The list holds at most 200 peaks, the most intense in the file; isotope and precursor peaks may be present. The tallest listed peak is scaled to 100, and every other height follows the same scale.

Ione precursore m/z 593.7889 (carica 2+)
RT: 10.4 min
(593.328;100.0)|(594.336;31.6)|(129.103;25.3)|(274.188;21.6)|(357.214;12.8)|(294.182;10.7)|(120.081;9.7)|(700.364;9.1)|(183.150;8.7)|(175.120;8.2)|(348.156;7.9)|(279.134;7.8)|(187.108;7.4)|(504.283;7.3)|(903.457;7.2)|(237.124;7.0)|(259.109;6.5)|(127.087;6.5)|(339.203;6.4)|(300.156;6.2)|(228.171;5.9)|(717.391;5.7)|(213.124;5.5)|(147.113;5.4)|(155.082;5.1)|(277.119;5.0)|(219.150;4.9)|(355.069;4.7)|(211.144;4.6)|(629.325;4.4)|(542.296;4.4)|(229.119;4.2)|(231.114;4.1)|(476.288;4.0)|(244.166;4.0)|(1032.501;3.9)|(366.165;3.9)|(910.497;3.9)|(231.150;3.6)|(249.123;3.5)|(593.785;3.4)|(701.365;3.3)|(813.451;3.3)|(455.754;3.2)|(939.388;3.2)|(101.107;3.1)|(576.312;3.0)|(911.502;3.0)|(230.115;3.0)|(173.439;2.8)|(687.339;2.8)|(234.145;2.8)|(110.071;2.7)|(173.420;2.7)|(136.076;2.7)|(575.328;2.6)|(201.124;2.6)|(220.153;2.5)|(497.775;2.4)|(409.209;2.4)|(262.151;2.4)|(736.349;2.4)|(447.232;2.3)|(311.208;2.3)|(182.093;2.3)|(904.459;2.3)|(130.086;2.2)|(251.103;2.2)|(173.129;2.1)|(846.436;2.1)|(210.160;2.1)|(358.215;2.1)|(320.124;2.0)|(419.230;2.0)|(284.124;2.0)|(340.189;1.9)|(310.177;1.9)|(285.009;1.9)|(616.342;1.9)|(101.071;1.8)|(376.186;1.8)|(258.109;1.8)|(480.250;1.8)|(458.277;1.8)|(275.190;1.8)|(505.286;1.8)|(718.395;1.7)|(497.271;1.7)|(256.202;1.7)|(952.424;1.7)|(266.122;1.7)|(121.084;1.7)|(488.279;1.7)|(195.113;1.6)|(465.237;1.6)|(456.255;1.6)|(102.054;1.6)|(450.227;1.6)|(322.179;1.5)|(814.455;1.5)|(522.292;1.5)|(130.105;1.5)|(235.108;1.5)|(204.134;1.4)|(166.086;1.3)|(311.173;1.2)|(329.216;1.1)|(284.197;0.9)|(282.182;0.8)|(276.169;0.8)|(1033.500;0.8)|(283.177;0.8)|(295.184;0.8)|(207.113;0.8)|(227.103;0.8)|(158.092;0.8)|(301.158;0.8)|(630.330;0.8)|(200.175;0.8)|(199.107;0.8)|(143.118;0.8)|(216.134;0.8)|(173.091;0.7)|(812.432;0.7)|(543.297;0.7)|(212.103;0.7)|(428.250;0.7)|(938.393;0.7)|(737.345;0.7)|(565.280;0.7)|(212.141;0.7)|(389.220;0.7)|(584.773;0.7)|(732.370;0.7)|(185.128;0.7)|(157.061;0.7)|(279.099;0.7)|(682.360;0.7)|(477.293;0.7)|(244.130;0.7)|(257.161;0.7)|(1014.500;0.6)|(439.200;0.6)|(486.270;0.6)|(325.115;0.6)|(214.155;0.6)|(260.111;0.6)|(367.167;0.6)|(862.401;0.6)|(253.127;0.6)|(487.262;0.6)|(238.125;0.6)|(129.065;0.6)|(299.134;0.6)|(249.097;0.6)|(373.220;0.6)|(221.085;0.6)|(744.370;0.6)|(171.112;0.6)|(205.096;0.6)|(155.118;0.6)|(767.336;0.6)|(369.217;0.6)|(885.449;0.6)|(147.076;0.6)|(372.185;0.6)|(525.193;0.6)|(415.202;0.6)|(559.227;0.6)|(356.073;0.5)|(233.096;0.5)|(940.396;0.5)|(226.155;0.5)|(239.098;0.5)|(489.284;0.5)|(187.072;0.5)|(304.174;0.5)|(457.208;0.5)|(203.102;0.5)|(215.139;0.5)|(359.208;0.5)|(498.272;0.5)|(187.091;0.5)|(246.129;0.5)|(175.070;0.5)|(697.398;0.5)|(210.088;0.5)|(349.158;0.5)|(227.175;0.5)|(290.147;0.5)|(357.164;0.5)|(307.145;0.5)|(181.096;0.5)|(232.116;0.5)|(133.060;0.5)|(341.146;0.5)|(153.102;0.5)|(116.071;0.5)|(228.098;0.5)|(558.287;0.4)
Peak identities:
y_1	175.120
y_2	290.147
y_3	389.220
y_4	488.279
y_5	616.342
y_6	717.391
y_7	846.436
y_8	903.457
y_9	1032.501
y_10(2+)	565.280
b_2	155.082
b_3	284.124
b_4	341.146
y_1-NH3	158.092
y_3-NH3	372.185
y_6-NH3	700.364
y_7-NH3(2+)	415.202
y_8-H2O	885.449
y_9-H2O	1014.500
a_2	127.087
Q immonium	101.071
E immonium	102.054
y_4 iso1	489.284
y_6-NH3 iso1	701.365
y_6 iso1	718.395
y_8 iso1	904.459
y_9 iso1	1033.500
Peptide call: GPEGETQVVDR, 98%
Mods: none
Mass error: +0.6 ppm
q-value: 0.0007
Source protein: DNA-directed RNA polymerase III subunit 2 (NRPC2, F4KD38)
Stretches of unproven order: none

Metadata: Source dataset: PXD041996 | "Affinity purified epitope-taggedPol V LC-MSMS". Taxonomy: Arabidopsis thaliana. Sample details: strain: T87 cell line; material: cultured cells; genotype: stably expressing 3xFLAG-10xHis-NRPE1 and GFP; extract: anti-FLAG affinity purified Pol V complex; medium: JPL3 medium. Proteolytic enzyme: trypsin. The fragmentation method was HCD, and the measurements were made on Q Exactive.